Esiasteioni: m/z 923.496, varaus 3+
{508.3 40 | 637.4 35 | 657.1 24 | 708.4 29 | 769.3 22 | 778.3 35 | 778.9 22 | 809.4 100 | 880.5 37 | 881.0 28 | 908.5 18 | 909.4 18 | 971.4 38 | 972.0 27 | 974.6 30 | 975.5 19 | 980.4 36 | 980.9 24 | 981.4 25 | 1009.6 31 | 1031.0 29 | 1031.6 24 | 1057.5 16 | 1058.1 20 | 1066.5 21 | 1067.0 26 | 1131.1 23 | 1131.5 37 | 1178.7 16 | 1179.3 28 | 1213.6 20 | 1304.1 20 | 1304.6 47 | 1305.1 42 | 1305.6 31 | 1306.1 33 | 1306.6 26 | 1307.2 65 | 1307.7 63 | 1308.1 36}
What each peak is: [(508.3, "y2"), (637.4, "y3"), (657.1, "b6(2+)"), (708.4, "y4"), (769.3, "b8-H2O(2+)"), (778.3, "b8(2+)"), (809.4, "y5"), (880.5, "b10(2+)"), (908.5, "y6"), (972.0, "b12-NH3(2+) or b12-H2O(2+)"), (980.4, "b12(2+)"), (1009.6, "y7"), (1031.0, "b13(2+)"), (1057.5, "b14-H2O(2+)"), (1067.0, "b14(2+)"), (1131.5, "b15(2+)"), (1213.6, "y9")]
First choice: [TMTpro]-SEETK[TMTpro]ENEGFTVTAEGK[TMTpro]
Reliability: confident
PTMs: a TMTpro tag on the N-terminus, a TMTpro tag on K5 and a TMTpro tag on K17
Theoretical neutral mass: 2767.4698 Da
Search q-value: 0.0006
Neutral mass: 2767.466 Da
Residues whose order the peaks leave open: S1-E6, N7-E8, G9-F10, G16-K17

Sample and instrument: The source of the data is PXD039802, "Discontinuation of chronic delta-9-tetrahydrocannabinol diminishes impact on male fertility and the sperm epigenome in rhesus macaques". The sample was prepared from Macaca mulatta. The sample: run type: fraction series; material: seminal fluid; mixed conditions: pre-THC, moderate THC, heavy THC and post-discontinuation samples plus pooled reference. Protein cleavage by trypsin. Mass spectrometer used: Orbitrap Fusion. Fragment m/z values are accurate only to about 0.5.